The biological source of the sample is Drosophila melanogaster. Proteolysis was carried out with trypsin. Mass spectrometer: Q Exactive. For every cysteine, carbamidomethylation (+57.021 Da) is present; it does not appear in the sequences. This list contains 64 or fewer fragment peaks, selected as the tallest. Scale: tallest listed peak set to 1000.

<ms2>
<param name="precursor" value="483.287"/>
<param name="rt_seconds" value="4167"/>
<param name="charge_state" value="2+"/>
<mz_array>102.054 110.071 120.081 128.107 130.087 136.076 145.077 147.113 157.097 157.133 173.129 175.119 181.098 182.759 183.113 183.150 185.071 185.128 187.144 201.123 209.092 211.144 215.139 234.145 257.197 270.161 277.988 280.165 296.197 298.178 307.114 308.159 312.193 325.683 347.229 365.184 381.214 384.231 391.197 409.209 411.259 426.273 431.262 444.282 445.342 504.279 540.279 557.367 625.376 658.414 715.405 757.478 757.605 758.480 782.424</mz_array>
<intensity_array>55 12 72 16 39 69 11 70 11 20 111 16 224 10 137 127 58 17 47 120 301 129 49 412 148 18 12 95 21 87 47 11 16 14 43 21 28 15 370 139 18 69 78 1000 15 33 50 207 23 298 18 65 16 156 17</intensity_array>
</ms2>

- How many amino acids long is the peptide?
  9 amino acid residues.

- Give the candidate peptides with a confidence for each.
  [Gln->pyro-Glu]-QPVTLPISK
Conf.: high

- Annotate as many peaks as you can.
  444.282 y4
234.145 y2
391.197 b4-H2O
209.092 b2
658.414 y6
181.098 a2
557.367 y5
409.209 b4
183.113 int(VT-H2O)
211.144 int(LP)
183.150 int(LP-CO)
201.123 int(VT)
173.129 int(VT-CO)
280.165 a3
298.178 int(PVT)
147.113 y1
426.273 y4-H2O
757.478 y7
215.139 int(TL)
187.144 int(TL-CO)
347.229 y3
130.087 y1-NH3
504.279 b5-H2O
381.214 a4
715.405 b7-NH3
411.259 int(PVTL)
312.193 int(TLP)
308.159 b3

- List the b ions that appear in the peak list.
  b2, b3 and b4.